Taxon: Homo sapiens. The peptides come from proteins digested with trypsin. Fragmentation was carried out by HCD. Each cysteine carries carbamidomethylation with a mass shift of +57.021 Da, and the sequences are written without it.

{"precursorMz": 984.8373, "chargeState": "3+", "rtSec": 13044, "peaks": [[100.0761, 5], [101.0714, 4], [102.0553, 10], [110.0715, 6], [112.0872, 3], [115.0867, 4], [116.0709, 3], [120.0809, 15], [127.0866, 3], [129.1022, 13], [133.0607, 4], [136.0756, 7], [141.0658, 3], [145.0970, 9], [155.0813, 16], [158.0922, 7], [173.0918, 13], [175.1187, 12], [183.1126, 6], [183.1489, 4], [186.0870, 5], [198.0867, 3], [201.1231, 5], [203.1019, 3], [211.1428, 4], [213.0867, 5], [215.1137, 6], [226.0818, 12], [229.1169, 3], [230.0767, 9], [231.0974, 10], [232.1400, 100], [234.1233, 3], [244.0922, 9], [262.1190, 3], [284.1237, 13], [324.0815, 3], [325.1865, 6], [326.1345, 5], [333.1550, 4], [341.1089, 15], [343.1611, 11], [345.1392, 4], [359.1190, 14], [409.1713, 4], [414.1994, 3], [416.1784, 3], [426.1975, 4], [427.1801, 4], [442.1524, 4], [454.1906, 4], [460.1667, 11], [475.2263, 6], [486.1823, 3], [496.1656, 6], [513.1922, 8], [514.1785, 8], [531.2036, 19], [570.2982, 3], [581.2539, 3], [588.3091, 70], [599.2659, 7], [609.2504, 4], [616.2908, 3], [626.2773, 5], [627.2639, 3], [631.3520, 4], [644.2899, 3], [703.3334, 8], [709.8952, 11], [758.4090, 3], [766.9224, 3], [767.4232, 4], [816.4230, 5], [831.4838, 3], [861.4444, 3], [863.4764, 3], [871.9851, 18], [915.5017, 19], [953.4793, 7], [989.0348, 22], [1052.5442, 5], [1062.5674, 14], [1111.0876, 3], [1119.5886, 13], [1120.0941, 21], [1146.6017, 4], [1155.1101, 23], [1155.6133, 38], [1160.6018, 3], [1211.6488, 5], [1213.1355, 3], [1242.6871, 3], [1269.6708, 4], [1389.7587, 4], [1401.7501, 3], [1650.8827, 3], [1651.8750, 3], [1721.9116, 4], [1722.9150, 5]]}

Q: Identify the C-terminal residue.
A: It is arginine (R).

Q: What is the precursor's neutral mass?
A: 2951.490 Da, calculated as (m/z − 1.00728) × 3.

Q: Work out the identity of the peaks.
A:
- 175.1187: y1
- 232.1400: y2
- 475.2263: y5
- 588.3091: y6
- 703.3334: y7
- 816.4230: y8
- 953.4793: y9
- 1052.5442: y10
- 709.8952: y13^2
- 766.9224: y14^2
- 871.9851: y16^2
- 915.5017: y17^2
- 989.0348: y18^2
- 1062.5674: y19^2
- 1119.5886: y20^2
- 1155.1101: y21^2
- 1211.6488: y22^2
- 173.0918: b2
- 416.1784: b4
- 531.2036: b5
- 644.2899: b6
- 158.0922: y1-NH3
- 215.1137: y2-NH3
- 570.2982: y6-H2O
- 1401.7501: y13-NH3
- 758.4090: y14-NH3^2
- 863.4764: y16-NH3^2
- 1111.0876: y20-NH3^2
- 1146.6017: y21-NH3^2
- 155.0813: b2-H2O
- 284.1237: b3-H2O
- 513.1922: b5-H2O
- 514.1785: b5-NH3
- 626.2773: b6-H2O
- 627.2639: b6-NH3
- 145.0970: a2
- 616.2908: a6
- 183.1489: int(PL-CO)
- 186.0870: int(AN)
- 201.1231: int(DI-CO)
- 203.1019: int(TE-CO)
- 211.1428: int(PL)
- 213.0867: int(TE-H2O)
- 226.0818: int(EN-H2O)
- 229.1169: int(DI)
- 230.0767: int(ND)
- 231.0974: int(TE)
- 234.1233: int(NF-CO)
- 244.0922: int(EN)
- 262.1190: int(NF)
- 325.1865: int(PLN)
- 333.1550: int(ANF)
- 341.1089: int(END-H2O)
- 343.1611: int(NDI)
- 345.1392: int(TEN)
- 359.1190: int(END)
- 414.1994: int(NDIA)
- 460.1667: int(TEND)
- 102.0553: E immonium
- 110.0715: H immonium
- 112.0872: R-NH3 immonium
- 120.0809: F immonium
- 767.4232: y14^2 iso1
- 1120.0941: y20^2 iso1
- 1155.6133: y21^2 iso1

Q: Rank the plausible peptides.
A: ATENDIANFFSPLNPIRVHIDIGADGR, firm

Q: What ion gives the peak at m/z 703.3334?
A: The peak at m/z 703.3334 comes from y7, that is, the last 7 residues (DIGADGR), charge 1+.

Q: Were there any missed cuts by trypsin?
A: Yes, 1: after R17.

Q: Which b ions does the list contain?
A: b2, b4, b5 and b6.